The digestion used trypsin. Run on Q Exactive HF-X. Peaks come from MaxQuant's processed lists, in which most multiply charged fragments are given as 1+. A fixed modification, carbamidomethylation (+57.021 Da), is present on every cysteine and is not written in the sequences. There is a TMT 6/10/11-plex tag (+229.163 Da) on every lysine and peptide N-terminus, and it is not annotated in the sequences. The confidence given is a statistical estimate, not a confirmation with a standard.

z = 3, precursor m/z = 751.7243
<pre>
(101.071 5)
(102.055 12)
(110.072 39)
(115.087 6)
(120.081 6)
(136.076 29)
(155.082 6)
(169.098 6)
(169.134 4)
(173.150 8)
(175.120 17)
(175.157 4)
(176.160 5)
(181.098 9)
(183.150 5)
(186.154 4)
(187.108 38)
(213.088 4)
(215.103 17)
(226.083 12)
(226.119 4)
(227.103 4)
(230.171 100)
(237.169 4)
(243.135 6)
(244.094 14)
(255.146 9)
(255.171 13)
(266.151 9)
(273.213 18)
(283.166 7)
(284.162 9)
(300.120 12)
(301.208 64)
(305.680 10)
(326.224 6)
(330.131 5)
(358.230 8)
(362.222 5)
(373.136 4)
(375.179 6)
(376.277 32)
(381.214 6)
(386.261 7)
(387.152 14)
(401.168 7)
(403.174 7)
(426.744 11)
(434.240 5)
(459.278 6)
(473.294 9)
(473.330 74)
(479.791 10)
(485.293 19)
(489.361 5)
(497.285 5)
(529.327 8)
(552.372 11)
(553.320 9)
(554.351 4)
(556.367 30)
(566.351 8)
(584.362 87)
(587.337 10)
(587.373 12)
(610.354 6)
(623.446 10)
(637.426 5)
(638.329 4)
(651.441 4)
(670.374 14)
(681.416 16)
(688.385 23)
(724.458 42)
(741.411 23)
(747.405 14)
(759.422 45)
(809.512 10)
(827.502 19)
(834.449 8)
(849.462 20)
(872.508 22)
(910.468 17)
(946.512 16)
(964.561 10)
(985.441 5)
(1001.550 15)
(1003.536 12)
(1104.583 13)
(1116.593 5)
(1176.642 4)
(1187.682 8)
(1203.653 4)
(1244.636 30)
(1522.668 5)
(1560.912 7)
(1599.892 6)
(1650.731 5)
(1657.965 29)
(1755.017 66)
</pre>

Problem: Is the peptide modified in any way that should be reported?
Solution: Nope.

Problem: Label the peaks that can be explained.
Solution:
| m/z | ion |
|---|---|
| 376.277 | y1 +K |
| 473.330 | y2 +P |
| 237.169 | y2++ |
| 587.373 | y3 +N |
| 747.405 | y4 +C |
| 910.468 | y5 +Y |
| 358.230 | b1 +Q |
| 459.278 | b2 +T |
| 587.337 | b3 +Q |
| 688.385 | b4 +T |
| 759.422 | b5 +A |
| 872.508 | b6 +L |
| 1001.550 | b7 +E |
| 1244.636 | b9 +NE |
| 670.374 | b4-H2O |
| 741.411 | b5-H2O |
| 373.136 | int(ENE) |
| 101.071 | imm. Q |
| 102.055 | imm. E |
| 136.076 | imm. Y |
| 230.171 | tag ion |

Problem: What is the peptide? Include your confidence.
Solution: QTQTALENEVYCNPK
Probability correct: 99%

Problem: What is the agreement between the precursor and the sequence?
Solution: Calculation gives m/z 751.7244, hence an error of -0.1 ppm.

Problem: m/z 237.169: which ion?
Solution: The identity of the m/z 237.169 peak is y2++: the last 2 residues (PK), charge 2+.

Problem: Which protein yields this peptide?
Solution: Centriole and centriolar satellite protein OFD1 (OFD1, O75665), residues 548 to 562.

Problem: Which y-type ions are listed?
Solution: y1, y2, y3, y4 and y5.